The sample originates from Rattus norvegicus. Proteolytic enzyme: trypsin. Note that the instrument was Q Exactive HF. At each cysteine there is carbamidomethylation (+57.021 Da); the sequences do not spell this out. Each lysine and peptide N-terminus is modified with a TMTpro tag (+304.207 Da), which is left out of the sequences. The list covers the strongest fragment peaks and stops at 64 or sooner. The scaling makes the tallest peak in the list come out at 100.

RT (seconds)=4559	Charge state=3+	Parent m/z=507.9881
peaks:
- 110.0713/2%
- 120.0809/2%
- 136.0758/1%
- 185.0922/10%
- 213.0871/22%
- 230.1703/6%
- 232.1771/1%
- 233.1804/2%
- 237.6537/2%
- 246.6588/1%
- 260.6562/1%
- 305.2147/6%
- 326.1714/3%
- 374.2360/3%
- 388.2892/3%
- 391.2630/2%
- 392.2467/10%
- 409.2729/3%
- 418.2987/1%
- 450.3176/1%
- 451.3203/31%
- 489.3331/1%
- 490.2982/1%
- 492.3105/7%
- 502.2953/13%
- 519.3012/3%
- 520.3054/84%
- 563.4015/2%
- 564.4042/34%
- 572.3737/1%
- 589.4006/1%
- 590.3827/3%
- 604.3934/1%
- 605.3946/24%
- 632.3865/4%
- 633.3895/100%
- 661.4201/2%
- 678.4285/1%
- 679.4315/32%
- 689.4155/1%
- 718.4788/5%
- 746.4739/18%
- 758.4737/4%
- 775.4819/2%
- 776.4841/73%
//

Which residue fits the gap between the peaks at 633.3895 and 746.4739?
The distance between the peaks is 113.0844, which fits the residue mass of leucine or isoleucine (L/I), 113.0841.

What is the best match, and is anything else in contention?
SQLIPDLK
Confidence in the match: confident

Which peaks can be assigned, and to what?
- internal-PD-28, 185.0922
- internal-PD, 213.0871
- whole tag, 305.2147
- internal-IPD, 326.1714
- b1, 392.2467
- y1, 451.3203
- a2, 492.3105
- b2-18, 502.2953
- b2, 520.3054
- y2, 564.4042
- a3, 605.3946
- b3, 633.3895
- y3-18, 661.4201
- y3, 679.4315
- a4, 718.4788
- b4, 746.4739
- y4-18, 758.4737
- y4, 776.4841

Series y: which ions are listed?
y1, y2, y3 and y4.